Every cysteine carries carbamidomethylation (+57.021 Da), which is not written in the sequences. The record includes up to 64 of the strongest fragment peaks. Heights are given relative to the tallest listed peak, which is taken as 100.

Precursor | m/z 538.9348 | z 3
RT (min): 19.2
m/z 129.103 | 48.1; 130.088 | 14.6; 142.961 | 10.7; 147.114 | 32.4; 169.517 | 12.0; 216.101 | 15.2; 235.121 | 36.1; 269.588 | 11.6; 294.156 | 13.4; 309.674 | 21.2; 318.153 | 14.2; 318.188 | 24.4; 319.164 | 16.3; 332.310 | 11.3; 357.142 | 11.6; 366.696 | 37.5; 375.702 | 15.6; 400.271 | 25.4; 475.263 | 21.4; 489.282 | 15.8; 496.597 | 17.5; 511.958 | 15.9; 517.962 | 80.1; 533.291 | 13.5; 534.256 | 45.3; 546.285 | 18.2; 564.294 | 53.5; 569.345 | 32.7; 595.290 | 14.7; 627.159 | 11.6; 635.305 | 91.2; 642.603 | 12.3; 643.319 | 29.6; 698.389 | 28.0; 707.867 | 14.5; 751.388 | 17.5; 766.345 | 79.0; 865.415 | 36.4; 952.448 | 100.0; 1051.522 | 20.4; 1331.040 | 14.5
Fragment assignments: 147.114 = y1, 319.164 = y3, 534.256 = y5, 635.305 = y6, 318.153 = y6²⁺, 766.345 = y7, 865.415 = y8, 952.448 = y9, 1051.522 = y10, 643.319 = y12²⁺, 564.294 = b5, 375.702 = b7²⁺, 129.103 = y1-H2O, 130.088 = y1-NH3, 546.285 = b5-H2O, 366.696 = b7-H2O²⁺, 216.101 = SQ internal, 235.121 = PH internal
Putative IDs:
- NSKPHVSVMTSQGDK: 0.99
PTMs: none; Chemical formula: C66H111N21O24S; Calculated mass: 1613.7832 Da; Matched intensity: 61%; Bonds covered: 9 of 14; Measured neutral mass: 1613.783 Da; Order not fixed by the main ion series: N1-K3, P4-H5, S11-Q12, G13-D14

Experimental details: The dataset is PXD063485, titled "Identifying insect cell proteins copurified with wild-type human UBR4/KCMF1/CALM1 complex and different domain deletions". Organism of origin: Trichoplusia ni. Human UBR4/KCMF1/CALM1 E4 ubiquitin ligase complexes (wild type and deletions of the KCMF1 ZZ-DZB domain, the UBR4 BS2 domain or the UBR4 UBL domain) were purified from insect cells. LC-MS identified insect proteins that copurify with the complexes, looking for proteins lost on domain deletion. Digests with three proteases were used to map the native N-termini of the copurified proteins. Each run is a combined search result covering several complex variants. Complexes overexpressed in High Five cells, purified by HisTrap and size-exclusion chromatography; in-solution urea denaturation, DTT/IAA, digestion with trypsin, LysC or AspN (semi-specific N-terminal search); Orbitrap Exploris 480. Sample conditions: strain: High Five cells; material: purified recombinant human UBR4/KCMF1/CALM1 complex with copurified insect proteins; extract: HisTrap affinity and size-exclusion purification. Proteins were digested with trypsin. The spectra come from Orbitrap Exploris 480, and fragmentation was by HCD.